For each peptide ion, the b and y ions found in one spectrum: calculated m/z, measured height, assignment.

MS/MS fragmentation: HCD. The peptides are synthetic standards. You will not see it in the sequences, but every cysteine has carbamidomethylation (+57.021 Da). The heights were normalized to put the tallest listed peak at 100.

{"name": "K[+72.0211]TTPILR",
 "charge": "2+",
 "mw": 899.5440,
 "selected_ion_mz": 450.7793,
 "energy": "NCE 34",
 "peaks": [[175.119, 85, "y1"], [249.674, 8, "y4++"], [288.203, 20, "y2"], [300.197, 3, "y5++"], [302.171, 20, "b2"], [401.287, 23, "y3"], [403.219, 14, "b3"], [498.340, 100, "y4"], [599.388, 93, "y5"], [700.435, 79, "y6"]]}

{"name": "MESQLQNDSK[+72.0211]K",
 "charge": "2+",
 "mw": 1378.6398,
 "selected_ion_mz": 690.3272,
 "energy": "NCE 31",
 "peaks": [[147.113, 85, "y1"], [261.090, 100, "b2"], [347.229, 69, "y2"], [348.122, 21, "b3"], [434.261, 29, "y3"], [452.740, 3, "y7++"], [476.181, 20, "b4"], [549.288, 23, "y4"], [589.265, 3, "b5"], [663.331, 53, "y5"], [791.389, 80, "y6"], [904.473, 57, "y7"], [946.393, 5, "b8"], [1032.532, 8, "y8"], [1119.564, 52, "y9"], [1248.607, 2, "y10"]]}

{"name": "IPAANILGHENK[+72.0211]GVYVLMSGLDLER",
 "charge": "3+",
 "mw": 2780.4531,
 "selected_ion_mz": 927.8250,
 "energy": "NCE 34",
 "peaks": [[175.119, 27, "y1"], [211.144, 14, "b2"], [282.181, 8, "b3"], [304.162, 3, "y2"], [353.218, 5, "b4"], [417.246, 39, "y3"], [467.261, 18, "b5"], [508.780, 2, "b10++"], [532.273, 9, "y4"], [565.801, 3, "b11++"], [580.345, 10, "b6"], [645.357, 6, "y5"], [665.859, 11, "b12++"], [693.429, 3, "b7"], [694.370, 40, "b13++"], [702.378, 35, "y6"], [743.904, 21, "b14++"], [750.451, 2, "b8"], [789.410, 74, "y7"], [825.436, 7, "b15++"], [826.440, 2, "y14++"], [874.970, 2, "b16++"], [887.510, 4, "b9"], [920.451, 84, "y8"], [1016.512, 9, "y17++"], [1033.535, 100, "y9"], [1045.023, 3, "y18++"], [1101.565, 3, "y19++"], [1130.595, 8, "b11"], [1132.603, 48, "y10"], [1158.107, 2, "y20++"], [1215.128, 2, "y21++"], [1286.165, 3, "y23++"], [1295.666, 57, "y11"], [1330.711, 3, "b12"], [1334.692, 4, "y24++"], [1387.733, 12, "b13"], [1394.735, 7, "y12"], [1451.756, 23, "y13"], [1486.801, 10, "b14"], [1649.865, 3, "b15"], [1651.872, 5, "y14"], [1748.933, 2, "b16"], [1765.915, 4, "y15"], [1894.958, 3, "y16"]]}

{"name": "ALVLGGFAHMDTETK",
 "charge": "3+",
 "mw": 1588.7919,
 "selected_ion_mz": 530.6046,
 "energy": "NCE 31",
 "peaks": [[147.113, 31, "y1"], [185.128, 100, "b2"], [189.105, 3, "y3++"], [248.160, 39, "y2"], [284.197, 27, "b3"], [377.203, 4, "y3"], [431.192, 13, "y7++"], [466.711, 9, "y8++"], [478.251, 13, "y4"], [540.245, 4, "y9++"], [568.756, 11, "y10++"], [593.278, 8, "y5"], [597.266, 61, "y11++"], [653.808, 61, "y12++"], [703.343, 20, "y13++"], [724.318, 17, "y6"], [861.377, 20, "y7"], [932.414, 9, "y8"], [1079.483, 3, "y9"], [1136.504, 2, "y10"], [1193.526, 16, "y11"], [1306.610, 1, "y12"]]}

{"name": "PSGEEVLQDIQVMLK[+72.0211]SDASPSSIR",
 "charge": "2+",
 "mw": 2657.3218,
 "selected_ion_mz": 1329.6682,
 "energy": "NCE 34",
 "peaks": [[175.119, 50, "y1"], [185.092, 19, "b2"], [242.114, 11, "b3"], [288.203, 16, "y2"], [371.156, 69, "b4"], [375.235, 9, "y3"], [500.199, 100, "b5"], [559.320, 30, "y5"], [599.267, 70, "b6"], [646.352, 15, "y6"], [712.351, 34, "b7"], [717.389, 83, "y7"], [832.416, 29, "y8"], [919.448, 69, "y9"], [955.437, 44, "b9"], [1119.564, 53, "y10"], [1196.579, 14, "b11"], [1232.648, 49, "y11"], [1363.689, 91, "y12"], [1462.757, 41, "y13"], [1590.816, 43, "y14"], [1703.900, 32, "y15"], [1818.927, 32, "y16"], [1946.985, 12, "y17"]]}

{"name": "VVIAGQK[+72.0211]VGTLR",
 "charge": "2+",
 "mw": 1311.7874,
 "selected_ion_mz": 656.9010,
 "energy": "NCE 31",
 "peaks": [[175.119, 29, "y1"], [199.144, 100, "b2"], [288.203, 5, "y2"], [312.228, 35, "b3"], [373.232, 1, "y6++"], [383.265, 4, "b4"], [389.251, 7, "y3"], [437.261, 4, "y7++"], [440.287, 2, "b5"], [446.272, 34, "y4"], [465.772, 8, "y8++"], [501.291, 9, "y9++"], [513.303, 3, "b10++"], [545.341, 38, "y5"], [557.833, 8, "y10++"], [568.345, 2, "b6"], [607.367, 1, "y11++"], [745.457, 25, "y6"], [768.461, 1, "b7"], [867.530, 1, "b8"], [873.515, 13, "y7"], [930.537, 82, "y8"], [1001.574, 82, "y9"], [1114.658, 47, "y10"], [1213.726, 2, "y11"]]}